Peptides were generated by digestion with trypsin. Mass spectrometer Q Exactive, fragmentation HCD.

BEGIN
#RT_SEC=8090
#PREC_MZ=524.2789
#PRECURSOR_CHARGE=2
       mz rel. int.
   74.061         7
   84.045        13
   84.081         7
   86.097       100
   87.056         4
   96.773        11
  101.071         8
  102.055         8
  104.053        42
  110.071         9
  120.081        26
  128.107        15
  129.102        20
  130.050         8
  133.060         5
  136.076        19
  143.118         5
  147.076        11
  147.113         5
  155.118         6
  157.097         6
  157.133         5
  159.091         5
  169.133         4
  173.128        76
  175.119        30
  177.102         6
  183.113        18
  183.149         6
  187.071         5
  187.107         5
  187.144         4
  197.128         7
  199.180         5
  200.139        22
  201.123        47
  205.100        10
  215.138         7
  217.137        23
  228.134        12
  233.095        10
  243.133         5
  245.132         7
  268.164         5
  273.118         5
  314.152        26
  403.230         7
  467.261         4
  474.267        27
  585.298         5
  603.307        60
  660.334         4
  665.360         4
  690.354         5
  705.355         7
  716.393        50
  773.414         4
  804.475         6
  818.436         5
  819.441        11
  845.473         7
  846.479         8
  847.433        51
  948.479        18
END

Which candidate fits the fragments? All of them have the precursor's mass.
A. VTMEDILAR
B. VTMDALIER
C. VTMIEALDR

Answer: C, VTMIEALDR.

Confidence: 99%
Assignments: Imm-T at 74.061; Imm-E-H2O at 84.045; Imm-L/I at 86.097; Imm-E at 102.055; Imm-M at 104.053; a2 at 173.128; y1 at 175.119; b2-H2O at 183.113; b2 at 201.123; int TM-CO at 205.100; int IE-CO at 215.138; int MI-CO at 217.137; int TM at 233.095; int IE at 243.133; int MI at 245.132; y2-NH3 at 273.118; b3-H2O at 314.152; y3 at 403.230; y4 at 474.267; y5-H2O at 585.298; y5 at 603.307; y6 at 716.393; y7 at 847.433; y8 at 948.479